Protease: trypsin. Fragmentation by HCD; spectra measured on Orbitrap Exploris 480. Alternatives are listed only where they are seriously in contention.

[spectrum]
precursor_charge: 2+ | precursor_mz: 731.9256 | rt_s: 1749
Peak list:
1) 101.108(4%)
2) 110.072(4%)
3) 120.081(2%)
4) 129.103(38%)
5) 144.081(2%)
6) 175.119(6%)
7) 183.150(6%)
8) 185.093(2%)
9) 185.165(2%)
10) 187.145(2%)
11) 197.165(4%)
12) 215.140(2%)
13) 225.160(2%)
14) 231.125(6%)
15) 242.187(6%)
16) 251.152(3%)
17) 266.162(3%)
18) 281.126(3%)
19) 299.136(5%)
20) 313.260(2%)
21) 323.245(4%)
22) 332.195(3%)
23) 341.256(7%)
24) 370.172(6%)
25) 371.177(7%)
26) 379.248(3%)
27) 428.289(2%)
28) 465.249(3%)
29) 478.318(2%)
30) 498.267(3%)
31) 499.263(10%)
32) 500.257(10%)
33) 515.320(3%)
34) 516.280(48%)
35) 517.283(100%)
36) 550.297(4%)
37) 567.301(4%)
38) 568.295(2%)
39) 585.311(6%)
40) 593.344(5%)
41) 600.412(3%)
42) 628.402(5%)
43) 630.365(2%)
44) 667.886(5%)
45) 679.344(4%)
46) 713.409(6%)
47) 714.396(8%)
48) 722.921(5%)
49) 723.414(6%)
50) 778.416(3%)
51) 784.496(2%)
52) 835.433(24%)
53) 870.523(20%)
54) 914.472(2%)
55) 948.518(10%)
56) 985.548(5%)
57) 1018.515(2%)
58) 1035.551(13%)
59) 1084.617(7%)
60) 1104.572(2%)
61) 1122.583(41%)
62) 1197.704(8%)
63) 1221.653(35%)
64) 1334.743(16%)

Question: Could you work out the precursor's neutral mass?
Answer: In daltons, 1461.837, from (m/z − 1.00728) × 2.

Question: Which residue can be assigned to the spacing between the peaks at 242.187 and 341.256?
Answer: Spacing 99.069 -> valine (V), residue mass 99.068.

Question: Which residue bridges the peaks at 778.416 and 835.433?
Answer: gap=57.017; residue=glycine (G); residue mass=57.021

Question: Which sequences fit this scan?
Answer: KLVSSLGVEEFVR
Est. probability: 90%
Next best: none

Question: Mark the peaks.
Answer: 101.108 -> a(1), 120.081 -> imm F, 175.119 -> y(1), 225.160 -> b(2)-NH3, 242.187 -> b(2), 313.260 -> a(3), 323.245 -> b(3)-H2O, 341.256 -> b(3), 428.289 -> b(4), 515.320 -> b(5), 550.297 -> y(4), 600.412 -> a(6), 628.402 -> b(6), 679.344 -> y(5), 722.921 -> precursor-H2O^2, 778.416 -> y(6), 784.496 -> b(8), 835.433 -> y(7), 948.518 -> y(8), 1018.515 -> y(9)-NH3, 1035.551 -> y(9), 1104.572 -> y(10)-H2O, 1122.583 -> y(10), 1221.653 -> y(11), 1334.743 -> y(12)